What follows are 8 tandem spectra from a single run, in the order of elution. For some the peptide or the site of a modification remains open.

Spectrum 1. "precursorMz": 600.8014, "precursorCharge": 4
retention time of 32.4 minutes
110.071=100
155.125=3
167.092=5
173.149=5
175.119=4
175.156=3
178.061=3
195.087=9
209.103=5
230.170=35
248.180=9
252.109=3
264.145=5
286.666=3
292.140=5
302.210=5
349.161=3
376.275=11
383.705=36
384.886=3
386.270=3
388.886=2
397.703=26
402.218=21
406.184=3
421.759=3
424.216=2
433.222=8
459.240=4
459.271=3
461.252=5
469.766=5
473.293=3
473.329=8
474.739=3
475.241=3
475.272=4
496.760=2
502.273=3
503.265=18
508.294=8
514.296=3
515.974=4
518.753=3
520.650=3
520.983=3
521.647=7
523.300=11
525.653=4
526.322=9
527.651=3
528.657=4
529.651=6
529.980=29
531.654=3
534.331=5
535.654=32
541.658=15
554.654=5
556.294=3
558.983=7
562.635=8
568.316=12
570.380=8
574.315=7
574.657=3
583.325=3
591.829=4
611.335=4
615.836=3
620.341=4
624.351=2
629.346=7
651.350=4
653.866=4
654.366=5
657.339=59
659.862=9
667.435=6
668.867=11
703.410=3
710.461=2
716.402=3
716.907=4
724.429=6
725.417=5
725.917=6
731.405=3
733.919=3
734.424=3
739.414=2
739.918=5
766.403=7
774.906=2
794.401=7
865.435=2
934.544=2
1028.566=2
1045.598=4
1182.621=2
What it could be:
  [TMT6plex]-GDTPGHATPGHGGATSS[Phospho]ARK[TMT6plex] (confidence 50%)
  [TMT6plex]-GDTPGHATPGHGGATS[Phospho]SARK[TMT6plex] (confidence 25%)
  [TMT6plex]-GDTPGHATPGHGGAT[Phospho]SSARK[TMT6plex] (confidence 20%)
The peaks do not settle the modification site.
Source protein: Splicing factor 3B subunit 1 (SF3B1, O75533) | Residues: 271-290 | Protein's organism: Homo sapiens
Fragment matches for the first candidate: 110.071 H immonium; 230.170 whole tag; 252.109 GHG internal; 292.140 PGH internal; 302.210 y(3)²⁺; 349.161 PGHG internal; 376.275 y(1); 397.703 b(6)²⁺; 402.218 b(2); 406.184 PGHGG internal; 424.216 b(7)-H2O²⁺; 433.222 b(7)²⁺; 474.739 b(8)-H2O²⁺; 475.241 b(8)-H2O²⁺ M+1; 475.272 a(3); 503.265 b(3); 523.300 y(9)-H3PO4²⁺; 591.829 y(10)-H3PO4²⁺; 620.341 y(11)-H3PO4²⁺; 629.346 a(5); 657.339 b(5); 668.867 y(12)-H3PO4²⁺; 766.403 a(6); 794.401 b(6); 865.435 b(7); 1045.598 y(9)-H3PO4

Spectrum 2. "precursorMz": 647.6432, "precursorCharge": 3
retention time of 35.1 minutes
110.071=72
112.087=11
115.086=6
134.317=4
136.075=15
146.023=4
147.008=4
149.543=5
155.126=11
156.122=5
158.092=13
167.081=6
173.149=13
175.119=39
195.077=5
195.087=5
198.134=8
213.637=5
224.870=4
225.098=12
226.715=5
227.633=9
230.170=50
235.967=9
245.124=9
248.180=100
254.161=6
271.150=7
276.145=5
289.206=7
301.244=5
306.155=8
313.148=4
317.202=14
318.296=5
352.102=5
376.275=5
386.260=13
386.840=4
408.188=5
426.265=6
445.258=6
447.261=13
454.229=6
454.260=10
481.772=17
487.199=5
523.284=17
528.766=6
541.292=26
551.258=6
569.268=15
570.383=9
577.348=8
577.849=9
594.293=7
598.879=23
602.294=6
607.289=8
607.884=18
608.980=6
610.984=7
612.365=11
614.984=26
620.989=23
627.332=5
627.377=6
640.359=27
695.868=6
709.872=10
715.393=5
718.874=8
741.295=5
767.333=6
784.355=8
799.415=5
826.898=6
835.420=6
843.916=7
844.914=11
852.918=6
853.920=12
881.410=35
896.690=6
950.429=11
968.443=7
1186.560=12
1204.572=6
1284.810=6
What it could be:
  [TMT6plex]-SHSVPRS[Phospho]PSQGSYSR (confidence 99%)
Chemical formula: C75[13C]4H127N25[15N]O29P | Theoretical neutral mass: 1939.9104 Da | Intensity explained: 51% | Backbone bonds with an ion: 9 of 14 | Source protein: Pleckstrin homology domain-containing family A member 6 (PLEKHA6, Q9Y2H5) | Residues: 453-467 | Protein's organism: Homo sapiens | Residues whose order the peaks leave open: P5-R6, S9-Q10, G11-S14
Fragment matches: 110.071 H immonium; 112.087 R-NH3 immonium; 136.075 Y immonium; 158.092 y(1)-NH3; 175.119 y(1); 225.098 HS internal; 227.633 b(2)²⁺; 230.170 whole tag; 245.124 y(2)-NH3; 254.161 PR internal; 271.150 b(3)²⁺; 289.206 a(1); 313.148 PSQ internal; 317.202 b(1); 408.188 y(3)-NH3; 426.265 a(2); 447.261 b(6)²⁺; 454.260 b(2); 481.772 b(7)-H3PO4²⁺; 523.284 b(3)-H2O; 541.292 b(3); 551.258 y(5)-H2O; 569.268 y(5); 602.294 y(11)-H3PO4²⁺; 612.365 a(4); 614.984 parent-H3PO4³⁺; 640.359 b(4); 709.872 b(12)-H3PO4²⁺; 767.333 y(7)-NH3; 784.355 y(7); 881.410 y(8); 950.429 y(9)-H3PO4

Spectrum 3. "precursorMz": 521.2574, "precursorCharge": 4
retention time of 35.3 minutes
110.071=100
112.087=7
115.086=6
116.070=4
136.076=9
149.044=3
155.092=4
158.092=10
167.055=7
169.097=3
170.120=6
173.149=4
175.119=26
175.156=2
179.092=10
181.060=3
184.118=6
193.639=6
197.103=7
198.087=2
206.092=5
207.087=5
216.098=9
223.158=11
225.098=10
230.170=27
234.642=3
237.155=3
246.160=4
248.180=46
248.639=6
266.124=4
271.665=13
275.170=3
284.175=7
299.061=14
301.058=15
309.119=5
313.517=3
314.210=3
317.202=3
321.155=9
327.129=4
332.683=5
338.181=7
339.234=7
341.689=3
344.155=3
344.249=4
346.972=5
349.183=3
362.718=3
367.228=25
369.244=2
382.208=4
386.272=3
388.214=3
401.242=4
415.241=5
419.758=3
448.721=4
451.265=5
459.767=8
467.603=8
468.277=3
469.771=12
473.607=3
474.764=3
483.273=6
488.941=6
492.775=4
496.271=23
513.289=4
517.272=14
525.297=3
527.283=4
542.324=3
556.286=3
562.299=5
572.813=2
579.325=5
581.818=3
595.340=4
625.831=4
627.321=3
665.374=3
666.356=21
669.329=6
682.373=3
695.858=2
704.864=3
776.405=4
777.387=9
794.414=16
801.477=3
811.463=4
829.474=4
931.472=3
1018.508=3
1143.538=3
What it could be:
  [TMT6plex]-RSS[Phospho]LSSHSHQSQIYR (confidence 75%)
  [TMT6plex]-RS[Phospho]SLSSHSHQSQIYR (confidence 15%)
The peaks do not settle the modification site.
Source protein: Protein transport protein Sec16A (SEC16A, O15027) | Residues: 1367-1381 | Protein's organism: Homo sapiens
Fragment matches for the first candidate: 110.071 H immonium; 112.087 R-NH3 immonium; 136.076 Y immonium; 158.092 y(1)-NH3; 175.119 y(1); 193.639 b(1)²⁺; 230.170 whole tag; 237.155 b(2)²⁺; 271.665 b(3)-H3PO4²⁺; 321.155 y(2)-NH3; 338.181 y(2); 344.155 QSQ internal; 386.272 b(1); 415.241 b(6)-H3PO4²⁺; 451.265 y(3); 527.283 b(8)-H3PO4²⁺; 542.324 b(3)-H3PO4; 562.299 y(4)-NH3; 579.325 y(4); 666.356 y(5); 776.405 y(6)-H2O; 777.387 y(6)-NH3; 794.414 y(6); 829.474 b(6)-H3PO4; 931.472 y(7); 1018.508 y(8)

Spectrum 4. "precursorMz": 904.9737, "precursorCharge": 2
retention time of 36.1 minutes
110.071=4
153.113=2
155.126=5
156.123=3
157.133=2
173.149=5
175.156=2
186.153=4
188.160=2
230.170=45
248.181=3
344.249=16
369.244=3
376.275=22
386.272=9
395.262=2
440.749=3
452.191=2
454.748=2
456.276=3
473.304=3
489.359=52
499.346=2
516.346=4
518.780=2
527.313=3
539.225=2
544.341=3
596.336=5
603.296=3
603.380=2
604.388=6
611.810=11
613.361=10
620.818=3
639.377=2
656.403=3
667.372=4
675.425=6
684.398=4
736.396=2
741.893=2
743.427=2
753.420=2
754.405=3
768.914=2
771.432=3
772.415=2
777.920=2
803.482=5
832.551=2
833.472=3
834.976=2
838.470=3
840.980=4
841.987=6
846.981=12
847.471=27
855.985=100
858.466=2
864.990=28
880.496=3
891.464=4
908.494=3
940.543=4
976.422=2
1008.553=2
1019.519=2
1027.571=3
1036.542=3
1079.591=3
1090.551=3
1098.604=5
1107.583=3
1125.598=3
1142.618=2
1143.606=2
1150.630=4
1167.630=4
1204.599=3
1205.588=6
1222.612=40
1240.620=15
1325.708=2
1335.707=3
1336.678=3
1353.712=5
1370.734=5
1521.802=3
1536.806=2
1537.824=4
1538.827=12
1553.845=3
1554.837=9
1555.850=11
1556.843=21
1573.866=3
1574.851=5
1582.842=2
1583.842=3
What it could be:
  [TMT6plex]-RSAS[Phospho]ASHQADIK[TMT6plex] (confidence 99%)
Chemical formula: C67[13C]8H128N21[15N]2O26P | Theoretical neutral mass: 1807.9348 Da | Intensity explained: 53% | Backbone bonds with an ion: 11 of 11 | Source protein: Delta(14)-sterol reductase LBR (LBR, Q14739) | Residues: 96-107 | Protein's organism: Homo sapiens | Residues whose order the peaks leave open: none
Fragment matches: 110.071 H immonium; 230.170 whole tag; 376.275 y(1); 386.272 b(1); 452.191 HQAD internal; 454.748 b(7)-H3PO4²⁺; 456.276 b(2)-NH3; 473.304 b(2); 489.359 y(2); 516.346 a(3); 518.780 b(8)-H3PO4²⁺; 527.313 b(3)-NH3; 544.341 b(3); 604.388 y(3); 611.810 b(10)-H3PO4²⁺; 613.361 b(4)-H3PO4; 675.425 y(4); 684.398 b(5)-H3PO4; 771.432 b(6)-H3PO4; 803.482 y(5); 855.985 parent-H3PO4²⁺; 908.494 b(7)-H3PO4; 940.543 y(6); 1027.571 y(7); 1036.542 b(8)-H3PO4; 1098.604 y(8); 1107.583 b(9)-H3PO4; 1167.630 y(9)-H3PO4; 1222.612 b(10)-H3PO4; 1325.708 y(11)-H3PO4; 1335.707 b(11)-H3PO4

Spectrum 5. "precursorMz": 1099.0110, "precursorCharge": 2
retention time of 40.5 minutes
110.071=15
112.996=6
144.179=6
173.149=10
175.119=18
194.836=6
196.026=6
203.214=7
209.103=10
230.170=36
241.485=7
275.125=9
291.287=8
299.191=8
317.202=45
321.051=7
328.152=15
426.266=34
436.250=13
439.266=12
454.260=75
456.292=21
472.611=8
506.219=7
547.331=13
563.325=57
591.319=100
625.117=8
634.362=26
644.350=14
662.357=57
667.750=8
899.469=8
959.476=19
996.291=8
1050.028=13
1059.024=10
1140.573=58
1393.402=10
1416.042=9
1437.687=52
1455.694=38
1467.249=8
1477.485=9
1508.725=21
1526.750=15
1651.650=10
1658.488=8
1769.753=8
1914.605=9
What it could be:
  [TMT6plex]-SHHAPMS[Phospho]PGSSGGGGQPLAR (confidence 90%)
Chemical formula: C85[13C]4H143N29[15N]O31PS | Theoretical neutral mass: 2196.0098 Da | Intensity explained: 72% | Backbone bonds with an ion: 8 of 19 | Source protein: AT-rich interactive domain-containing protein 1A (ARID1A, O14497) | Residues: 357-376 | Protein's organism: Homo sapiens | Residues whose order the peaks leave open: P5-S7, P8-S10, S11-Q16, P17-A19
Fragment matches: 110.071 H immonium; 175.119 y(1); 209.103 HA internal; 230.170 whole tag; 275.125 HH internal; 317.202 b(1); 426.266 a(2); 436.250 b(2)-H2O; 439.266 y(4)-NH3; 454.260 b(2); 456.292 y(4); 563.325 a(3); 591.319 b(3); 634.362 a(4); 644.350 b(4)-H2O; 662.357 b(4); 899.469 y(10); 959.476 b(7)-H3PO4; 1050.028 parent-H3PO4²⁺; 1140.573 y(13); 1437.687 y(16)-H3PO4; 1508.725 y(17)-H3PO4

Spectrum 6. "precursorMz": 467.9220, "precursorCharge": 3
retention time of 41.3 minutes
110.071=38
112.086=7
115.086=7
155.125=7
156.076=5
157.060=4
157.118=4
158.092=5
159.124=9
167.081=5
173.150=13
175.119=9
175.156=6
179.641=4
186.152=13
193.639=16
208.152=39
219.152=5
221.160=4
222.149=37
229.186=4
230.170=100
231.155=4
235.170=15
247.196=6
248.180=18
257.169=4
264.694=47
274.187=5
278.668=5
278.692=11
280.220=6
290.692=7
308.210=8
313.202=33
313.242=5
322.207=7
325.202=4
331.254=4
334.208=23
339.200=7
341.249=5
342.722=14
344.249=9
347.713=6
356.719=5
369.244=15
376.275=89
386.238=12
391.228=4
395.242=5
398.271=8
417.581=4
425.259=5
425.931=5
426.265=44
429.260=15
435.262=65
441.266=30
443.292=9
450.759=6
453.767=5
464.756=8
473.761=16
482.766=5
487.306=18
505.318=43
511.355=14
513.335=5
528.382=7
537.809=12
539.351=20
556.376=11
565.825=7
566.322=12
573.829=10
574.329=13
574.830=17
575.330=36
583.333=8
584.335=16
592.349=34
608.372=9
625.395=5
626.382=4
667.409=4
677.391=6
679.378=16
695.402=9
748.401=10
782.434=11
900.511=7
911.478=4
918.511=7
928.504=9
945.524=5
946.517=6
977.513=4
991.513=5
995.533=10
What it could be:
  [TMT6plex]-RGLS[Phospho]SSEK[TMT6plex] (confidence 95%)
Chemical formula: C50[13C]8H103N14[15N]2O21P | Theoretical neutral mass: 1400.7430 Da | Intensity explained: 44% | Backbone bonds with an ion: 7 of 7 | Source protein: ZZ-type zinc finger-containing protein 3 (ZZZ3, Q8IYH5) | Residues: 86-93 | Protein's organism: Homo sapiens | Residues whose order the peaks leave open: none
Fragment matches: 112.086 R-NH3 immonium; 193.639 b(1)²⁺; 222.149 b(2)²⁺; 230.170 whole tag; 278.692 b(3)²⁺; 313.202 b(4)-H3PO4²⁺; 356.719 b(5)-H3PO4²⁺; 376.275 y(1); 426.265 b(2)-NH3; 435.262 parent-H3PO4³⁺; 443.292 b(2); 464.756 b(7)-H3PO4²⁺; 487.306 y(2)-H2O; 505.318 y(2); 528.382 a(3); 539.351 b(3)-NH3; 556.376 b(3); 592.349 y(3); 625.395 b(4)-H3PO4; 679.378 y(4); 748.401 y(5)-H3PO4; 918.511 y(7)-H3PO4; 928.504 b(7)-H3PO4

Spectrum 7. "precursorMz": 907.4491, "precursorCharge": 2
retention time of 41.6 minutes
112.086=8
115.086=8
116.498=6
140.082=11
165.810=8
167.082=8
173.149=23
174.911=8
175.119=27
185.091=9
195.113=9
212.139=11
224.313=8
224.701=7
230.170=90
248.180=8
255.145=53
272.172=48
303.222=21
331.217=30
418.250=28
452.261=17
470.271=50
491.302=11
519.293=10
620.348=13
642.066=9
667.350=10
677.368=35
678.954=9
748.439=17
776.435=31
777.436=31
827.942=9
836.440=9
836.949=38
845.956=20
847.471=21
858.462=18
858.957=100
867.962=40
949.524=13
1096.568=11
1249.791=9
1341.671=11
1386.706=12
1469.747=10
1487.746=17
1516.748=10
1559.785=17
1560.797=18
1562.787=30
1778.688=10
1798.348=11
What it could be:
  [TMT6plex]-TSTTGVATTQS[Phospho]PTPR (confidence 90%)
Chemical formula: C69[13C]4H126N20[15N]O30P | Theoretical neutral mass: 1812.8822 Da | Intensity explained: 53% | Backbone bonds with an ion: 10 of 14 | Source protein: LIM domain only protein 7 (LMO7, Q8WWI1) | Residues: 1576-1590 | Protein's organism: Homo sapiens | Residues whose order the peaks leave open: T8-S11, P12-T13
Fragment matches: 112.086 R-NH3 immonium; 175.119 y(1); 230.170 whole tag; 255.145 y(2)-NH3; 272.172 y(2); 303.222 a(1); 331.217 b(1); 418.250 b(2); 452.261 y(4)-H2O; 470.271 y(4); 491.302 a(3); 519.293 b(3); 620.348 b(4); 667.350 y(6)-H3PO4; 677.368 b(5); 748.439 a(6); 776.435 b(6); 777.436 b(6) M+1; 847.471 b(7); 858.462 parent-H3PO4²⁺; 1096.568 y(11)-H3PO4

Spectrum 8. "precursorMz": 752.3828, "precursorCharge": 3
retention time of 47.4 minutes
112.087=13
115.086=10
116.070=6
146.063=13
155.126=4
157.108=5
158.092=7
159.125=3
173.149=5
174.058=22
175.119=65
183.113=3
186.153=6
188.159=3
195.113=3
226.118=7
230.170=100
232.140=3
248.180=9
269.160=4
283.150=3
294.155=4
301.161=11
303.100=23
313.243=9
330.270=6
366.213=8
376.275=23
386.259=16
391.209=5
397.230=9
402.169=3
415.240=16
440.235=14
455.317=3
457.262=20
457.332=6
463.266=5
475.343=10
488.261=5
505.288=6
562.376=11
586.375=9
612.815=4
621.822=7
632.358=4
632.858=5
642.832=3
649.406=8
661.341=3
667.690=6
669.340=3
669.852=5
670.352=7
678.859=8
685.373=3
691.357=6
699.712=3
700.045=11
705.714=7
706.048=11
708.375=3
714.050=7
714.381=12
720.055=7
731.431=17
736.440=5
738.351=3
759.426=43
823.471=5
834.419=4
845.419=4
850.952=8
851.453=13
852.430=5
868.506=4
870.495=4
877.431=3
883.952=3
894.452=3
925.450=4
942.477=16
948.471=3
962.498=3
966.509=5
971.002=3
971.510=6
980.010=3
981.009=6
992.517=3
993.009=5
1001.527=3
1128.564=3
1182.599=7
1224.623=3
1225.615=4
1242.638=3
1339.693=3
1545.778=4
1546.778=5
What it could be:
  [Acetyl]-MEVK[TMT6plex]PPPGRPQPDS[Phospho]GRR (confidence 99%)
Chemical formula: C90[13C]4H157N29[15N]O30PS | Theoretical neutral mass: 2254.1245 Da | Intensity explained: 45% | Backbone bonds with an ion: 7 of 16 | Source protein: Heterogeneous nuclear ribonucleoprotein A3 (HNRNPA3, P51991) | Residues: 1-17 | Protein's organism: Homo sapiens | Residues whose order the peaks leave open: P5-R9, P10-D13, S14-R16
Fragment matches: 112.087 R-NH3 immonium; 146.063 a(1); 157.108 y(1)-H2O; 158.092 y(1)-NH3; 174.058 b(1); 175.119 y(1); 230.170 whole tag; 303.100 b(2); 402.169 b(3); 457.262 y(4)-H3PO4; 505.288 PPPGR internal; 586.375 EVK[TMT6plex] internal; 632.358 b(9)²⁺; 632.858 b(9)²⁺ M+1; 669.340 y(6)-H3PO4; 731.431 a(4); 759.426 b(4); 850.952 b(13)²⁺; 851.453 b(13)²⁺ M+1; 894.452 y(8)-H3PO4; 925.450 b(14)-H2O²⁺

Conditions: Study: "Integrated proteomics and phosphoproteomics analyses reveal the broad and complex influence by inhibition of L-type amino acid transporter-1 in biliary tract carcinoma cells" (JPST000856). This sample is of Homo sapiens origin. Digestion: trypsin. Spectra were acquired on Q Exactive.